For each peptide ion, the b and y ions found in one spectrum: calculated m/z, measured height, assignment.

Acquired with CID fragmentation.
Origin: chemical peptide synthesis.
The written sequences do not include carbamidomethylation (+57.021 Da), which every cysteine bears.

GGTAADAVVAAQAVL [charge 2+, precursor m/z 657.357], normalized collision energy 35
#1 (216.098, 21) <b3>
#2 (231.170, 77) <y2>
#3 (287.135, 20) <b4>
#4 (302.207, 91) <y3>
#5 (358.172, 79) <b5>
#6 (430.266, 385) <y4>
#7 (473.199, 108) <b6>
#8 (501.303, 292) <y5>
#9 (544.236, 352) <b7>
#10 (572.340, 605) <y6>
#11 (643.305, 795) <b8>
#12 (671.409, 554) <y7>
#13 (742.373, 849) <b9>
#14 (770.477, 187) <y8>
#15 (813.410, 379) <b10>
#16 (841.514, 142) <y9>
#17 (884.447, 559) <b11>
#18 (956.541, 131) <y10>
#19 (1012.506, 303) <b12>
#20 (1027.578, 52) <y11>
#21 (1083.543, 999) <b13>
#22 (1098.615, 18) <y12>
#23 (1182.611, 188) <b14>
#24 (1199.663, 24) <y13>

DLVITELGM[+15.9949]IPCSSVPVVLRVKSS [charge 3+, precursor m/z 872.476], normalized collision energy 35
#1 (321.177, 6) <y3>
#2 (328.187, 70) <b3>
#3 (345.219, 7) <y6 2+>
#4 (394.753, 9) <y7 2+>
#5 (420.245, 4) <y4>
#6 (441.271, 44) <b4>
#7 (444.287, 3) <y8 2+>
#8 (492.814, 119) <y9 2+>
#9 (542.318, 39) <b5>
#10 (542.348, 39) <y10 2+>
#11 (576.346, 29) <y5>
#12 (629.380, 20) <y12 2+>
#13 (671.361, 92) <b6>
#14 (689.430, 53) <y6>
#15 (709.395, 20) <y13 2+>
#16 (757.922, 449) <y14 2+>
#17 (784.445, 198) <b7>
#18 (788.499, 52) <y7>
#19 (814.464, 245) <y15 2+>
#20 (841.467, 104) <b8>
#21 (887.567, 102) <y8>
#22 (887.981, 102) <y16 2+>
#23 (916.492, 999) <y17 2+>
#24 (973.034, 456) <y18 2+>
#25 (984.620, 52) <y9>
#26 (988.502, 72) <b9>
#27 (1037.555, 268) <y19 2+>
#28 (1083.688, 46) <y10>
#29 (1088.079, 653) <y20 2+>
#30 (1098.592, 23) <b20 2+>
#31 (1101.586, 187) <b10>
#32 (1144.621, 444) <y21 2+>
#33 (1148.126, 15) <b21 2+>
#34 (1170.720, 7) <y11>
#35 (1194.156, 93) <y22 2+>
#36 (1198.639, 15) <b11>
#37 (1250.698, 2) <y23 2+>
#38 (1255.690, 29) <b23 2+>
#39 (1257.753, 10) <y12>
#40 (1358.669, 6) <b12>
#41 (1417.783, 2) <y13>
#42 (1445.701, 3) <b13>
#43 (1514.836, 10) <y14>
#44 (1532.734, 1) <b14>
#45 (1631.802, 16) <b15>
#46 (1827.923, 2) <b17>
#47 (1831.977, 2) <y17>
#48 (1926.991, 1) <b18>

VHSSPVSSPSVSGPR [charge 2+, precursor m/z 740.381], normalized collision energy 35
#1 (237.135, 302) <b2>
#2 (272.172, 999) <y2>
#3 (324.167, 227) <b3>
#4 (329.193, 38) <y3>
#5 (350.193, 3) <y7 2+>
#6 (391.196, 15) <b8 2+>
#7 (411.199, 125) <b4>
#8 (416.225, 45) <y4>
#9 (437.225, 15) <y9 2+>
#10 (483.238, 24) <b10 2+>
#11 (508.251, 21) <b5>
#12 (515.294, 15) <y5>
#13 (532.772, 7) <b11 2+>
#14 (535.285, 79) <y11 2+>
#15 (576.288, 27) <b12 2+>
#16 (578.801, 33) <y12 2+>
#17 (602.326, 17) <y6>
#18 (607.320, 93) <b6>
#19 (622.318, 13) <y13 2+>
#20 (653.325, 39) <b14 2+>
#21 (690.847, 225) <y14 2+>
#22 (694.352, 113) <b7>
#23 (699.378, 315) <y7>
#24 (781.384, 90) <b8>
#25 (786.410, 154) <y8>
#26 (873.442, 238) <y9>
#27 (878.437, 3) <b9>
#28 (965.469, 11) <b10>
#29 (972.511, 39) <y10>
#30 (1064.537, 56) <b11>
#31 (1069.564, 969) <y11>
#32 (1151.569, 23) <b12>
#33 (1156.596, 470) <y12>
#34 (1208.591, 336) <b13>
#35 (1243.628, 894) <y13>
#36 (1305.643, 13) <b14>
#37 (1380.687, 3) <y14>

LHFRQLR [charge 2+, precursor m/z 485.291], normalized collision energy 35
#1 (175.119, 517) <y1>
#2 (251.150, 999) <b2>
#3 (277.664, 15) <b4 2+>
#4 (286.685, 24) <y4 2+>
#5 (288.203, 89) <y2>
#6 (341.693, 127) <b5 2+>
#7 (360.219, 192) <y5 2+>
#8 (398.219, 822) <b3>
#9 (398.235, 822) <b6 2+>
#10 (416.262, 234) <y3>
#11 (428.749, 381) <y6 2+>
#12 (554.320, 136) <b4>
#13 (572.363, 115) <y4>
#14 (682.378, 154) <b5>
#15 (719.431, 191) <y5>
#16 (795.462, 788) <b6>
#17 (856.490, 6) <y6>

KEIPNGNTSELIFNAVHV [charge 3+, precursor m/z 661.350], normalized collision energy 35
#1 (213.129, 16) <y4 2+>
#2 (255.145, 101) <y2>
#3 (258.145, 13) <b2>
#4 (270.150, 16) <y5 2+>
#5 (320.177, 3) <b6 2+>
#6 (343.685, 33) <y6 2+>
#7 (354.214, 73) <y3>
#8 (371.229, 176) <b3>
#9 (377.198, 10) <b7 2+>
#10 (400.227, 83) <y7 2+>
#11 (425.251, 142) <y4>
#12 (427.722, 42) <b8 2+>
#13 (456.769, 87) <y8 2+>
#14 (468.282, 22) <b4>
#15 (471.238, 117) <b9 2+>
#16 (521.290, 61) <y9 2+>
#17 (535.759, 108) <b10 2+>
#18 (539.294, 258) <y5>
#19 (564.806, 45) <y10 2+>
#20 (582.325, 85) <b5>
#21 (592.301, 509) <b11 2+>
#22 (615.330, 42) <y11 2+>
#23 (648.843, 999) <b12 2+>
#24 (672.351, 23) <y12 2+>
#25 (686.362, 825) <y6>
#26 (722.378, 259) <b13 2+>
#27 (753.389, 45) <b7>
#28 (779.399, 238) <b14 2+>
#29 (799.446, 332) <y7>
#30 (806.410, 129) <y15 2+>
#31 (814.918, 172) <b15 2+>
#32 (854.437, 53) <b8>
#33 (864.452, 457) <b16 2+>
#34 (912.530, 78) <y8>
#35 (927.473, 103) <y17 2+>
#36 (932.981, 274) <b17 2+>
#37 (941.469, 41) <b9>
#38 (1041.573, 59) <y9>
#39 (1070.511, 81) <b10>
#40 (1128.605, 9) <y10>
#41 (1183.595, 55) <b11>
#42 (1296.679, 10) <b12>

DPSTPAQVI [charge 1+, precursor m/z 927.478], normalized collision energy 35
#1 (300.119, 1) <b3>
#2 (359.229, 14) <y3>
#3 (401.167, 12) <b4>
#4 (430.266, 3) <y4>
#5 (498.219, 4) <b5>
#6 (527.319, 620) <y5>
#7 (569.257, 34) <b6>
#8 (628.366, 100) <y6>
#9 (697.315, 311) <b7>
#10 (715.398, 25) <y7>
#11 (796.384, 999) <b8>
#12 (812.451, 24) <y8>

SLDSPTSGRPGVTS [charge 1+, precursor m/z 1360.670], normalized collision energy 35
#1 (460.240, 5) <y5>
#2 (500.235, 1) <b5>
#3 (616.341, 2) <y6>
#4 (673.363, 5) <y7>
#5 (688.315, 2) <b7>
#6 (745.336, 1) <b8>
#7 (760.395, 9) <y8>
#8 (861.442, 13) <y9>
#9 (901.437, 66) <b9>
#10 (958.495, 50) <y10>
#11 (998.490, 1) <b10>
#12 (1045.527, 999) <y11>
#13 (1055.512, 5) <b11>
#14 (1154.580, 3) <b12>
#15 (1160.554, 32) <y12>
#16 (1255.628, 36) <b13>
#17 (1273.638, 39) <y13>